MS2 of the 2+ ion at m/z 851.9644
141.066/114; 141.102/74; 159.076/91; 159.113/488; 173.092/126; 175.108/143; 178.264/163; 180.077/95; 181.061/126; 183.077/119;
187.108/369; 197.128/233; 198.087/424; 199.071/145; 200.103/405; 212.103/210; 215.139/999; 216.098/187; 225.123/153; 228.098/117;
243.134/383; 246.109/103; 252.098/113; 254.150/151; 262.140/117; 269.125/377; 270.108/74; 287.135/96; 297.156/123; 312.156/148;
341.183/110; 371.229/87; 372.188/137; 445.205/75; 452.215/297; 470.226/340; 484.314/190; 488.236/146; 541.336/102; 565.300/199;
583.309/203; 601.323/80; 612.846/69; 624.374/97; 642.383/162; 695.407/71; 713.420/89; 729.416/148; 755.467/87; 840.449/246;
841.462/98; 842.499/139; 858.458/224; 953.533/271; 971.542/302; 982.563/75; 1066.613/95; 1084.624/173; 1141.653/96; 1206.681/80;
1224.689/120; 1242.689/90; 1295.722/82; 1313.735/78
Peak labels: 175.108 = y2, 262.140 = y3, 243.134 = b2, 488.236 = b5, 601.323 = b6, 729.416 = b7, 858.458 = b8, 971.542 = b9, 1084.624 = b10, 1141.653 = b11, 1242.689 = b12, 1313.735 = b13, 372.188 = y4-H2O, 225.123 = b2-H2O, 312.156 = b3-H2O, 470.226 = b5-H2O, 583.309 = b6-H2O, 840.449 = b8-H2O, 953.533 = b9-H2O, 1066.613 = b10-H2O, 1224.689 = b12-H2O, 612.846 = b12-H2O 2+, 1295.722 = b13-H2O, 215.139 = a2, 141.066 = int(GT-H2O), 159.076 = int(GT), 159.113 = int(SV-CO), 173.092 = int(TA), 187.108 = int(SV), 198.087 = int(QS-H2O), 200.103 = int(AQ), 216.098 = int(QS), 228.098 = int(SGT-H2O), 246.109 = int(SGT), 269.125 = int(AQS-H2O), 287.135 = int(AQS), 371.229 = int(IKE), 484.314 = int(IKEI)
Peptide call: ELSGTIKEILGTAQSVG (confidence 0.99)
Formula: C73H127N19O27
Explained intensity: 71%
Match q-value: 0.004
From protein: Large ribosomal subunit protein uL11 (RPL12, P30050)
Protein positions: 124-140
Protein's organism: Homo sapiens
Termini: one end was not made by the enzyme
Residues the ladder does not order: E1-L2, S3-T5, V16-G17

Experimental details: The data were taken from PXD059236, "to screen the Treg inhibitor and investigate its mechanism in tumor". The analysed material came from Homo sapiens. Experimental condition: strain: HEK293T expressing RUNX1-Clu-Myc; genotype: overexpression of RUNX1-Clu-Myc; treatment: MG132 then Lanatoside C; dose: MG132 5 µM; time: MG132 1 h, then Lanatoside C 6 h. The enzyme used for digestion was trypsin. Instrument: Orbitrap Fusion Lumos; fragmentation: HCD.